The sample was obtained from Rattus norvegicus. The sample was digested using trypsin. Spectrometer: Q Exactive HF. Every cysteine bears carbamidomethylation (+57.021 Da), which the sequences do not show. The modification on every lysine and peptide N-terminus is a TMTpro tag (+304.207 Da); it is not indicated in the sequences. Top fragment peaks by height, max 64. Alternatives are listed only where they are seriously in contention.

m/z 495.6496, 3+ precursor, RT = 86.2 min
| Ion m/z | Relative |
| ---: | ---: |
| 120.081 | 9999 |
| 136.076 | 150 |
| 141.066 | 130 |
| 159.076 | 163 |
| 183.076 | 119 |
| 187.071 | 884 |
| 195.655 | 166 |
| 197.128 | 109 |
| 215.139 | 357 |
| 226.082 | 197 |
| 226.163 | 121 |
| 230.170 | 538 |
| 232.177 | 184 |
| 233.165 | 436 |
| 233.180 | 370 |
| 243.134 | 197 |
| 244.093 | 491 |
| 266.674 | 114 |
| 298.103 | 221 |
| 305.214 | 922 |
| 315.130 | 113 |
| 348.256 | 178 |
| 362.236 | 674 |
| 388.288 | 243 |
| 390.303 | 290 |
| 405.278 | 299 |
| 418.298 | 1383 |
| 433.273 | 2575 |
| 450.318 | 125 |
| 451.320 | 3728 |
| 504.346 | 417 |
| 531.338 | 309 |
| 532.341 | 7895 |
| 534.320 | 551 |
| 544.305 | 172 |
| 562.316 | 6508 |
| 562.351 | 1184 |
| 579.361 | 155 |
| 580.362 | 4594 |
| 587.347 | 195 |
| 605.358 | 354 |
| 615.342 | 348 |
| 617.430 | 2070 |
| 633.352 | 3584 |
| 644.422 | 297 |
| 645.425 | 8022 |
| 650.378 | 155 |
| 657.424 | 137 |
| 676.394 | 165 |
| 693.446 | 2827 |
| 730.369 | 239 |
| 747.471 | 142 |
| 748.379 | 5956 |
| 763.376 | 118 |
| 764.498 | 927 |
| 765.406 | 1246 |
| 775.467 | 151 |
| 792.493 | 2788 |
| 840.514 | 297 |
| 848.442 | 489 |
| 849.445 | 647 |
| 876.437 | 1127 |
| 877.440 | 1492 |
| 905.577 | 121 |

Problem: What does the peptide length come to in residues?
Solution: Length: 7 residues.

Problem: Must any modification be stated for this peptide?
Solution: No reportable modification.

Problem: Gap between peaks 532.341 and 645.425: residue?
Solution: Subtraction gives 113.084, which matches the residue mass of leucine or isoleucine (L/I) (113.084).

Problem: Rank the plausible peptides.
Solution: LNLFLEK (prob. 0.99)

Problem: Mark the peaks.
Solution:
immonium F: 120.081
b3+: 645.425
b2+: 532.341
y2+: 580.362
y1+: 451.320
y3+: 693.446
b4+: 792.493
a3+: 617.430
b1+: 418.298
y2-H2O+: 562.351
a4+: 764.498
whole tag: 305.214
y6++: 534.320
a2+: 504.346
internal-LE-CO: 215.139
y4+: 840.514
a1+: 390.303
internal-LE: 243.134
b4-NH3+: 775.467
b5+: 905.577
y1++: 226.163